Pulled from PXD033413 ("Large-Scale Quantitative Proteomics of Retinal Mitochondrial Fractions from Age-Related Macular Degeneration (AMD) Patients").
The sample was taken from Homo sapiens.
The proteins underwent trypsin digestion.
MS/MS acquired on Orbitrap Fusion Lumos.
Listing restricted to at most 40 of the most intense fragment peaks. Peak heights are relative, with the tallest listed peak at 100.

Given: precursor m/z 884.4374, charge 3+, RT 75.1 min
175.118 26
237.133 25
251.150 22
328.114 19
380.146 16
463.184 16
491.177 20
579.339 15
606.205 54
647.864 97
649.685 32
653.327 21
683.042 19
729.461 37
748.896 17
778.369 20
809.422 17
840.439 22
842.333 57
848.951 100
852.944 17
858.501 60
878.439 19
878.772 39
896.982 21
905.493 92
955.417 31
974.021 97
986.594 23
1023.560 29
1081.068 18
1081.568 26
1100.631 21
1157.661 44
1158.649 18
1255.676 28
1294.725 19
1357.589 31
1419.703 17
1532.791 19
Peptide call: (pyro)-QDTYDVHLSLSDHGNKEQLTVIR (confident, 99%)
Molecular formula: C114H179N33O40 | Intensity explained: 84% | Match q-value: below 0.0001 | Species: Homo sapiens | Neutral mass: 2650.290 Da
Assignments: y1 at 175.118, internal VH at 237.133, internal HL at 251.150, b3 at 328.114, internal DTY at 380.146, a4 at 463.184, b4 at 491.177, y10 2+ at 579.339, b5 at 606.205, y11 2+ at 647.864, y6 at 729.461, y13 2+ at 748.896, y15-NH3 2+ at 840.439, b7 at 842.333, y15 2+ at 848.951, y7 at 858.501, parent-H2O 3+ at 878.439, parent-NH3 3+ at 878.772, y16-NH3 2+ at 896.982, y16 2+ at 905.493, b8 at 955.417, y17 2+ at 974.021, y8 at 986.594, y18 2+ at 1023.560, y19 2+ at 1081.068, y19 2+ isotope at 1081.568, y9 at 1100.631, y10 at 1157.661, y11 at 1294.725, b12 at 1357.589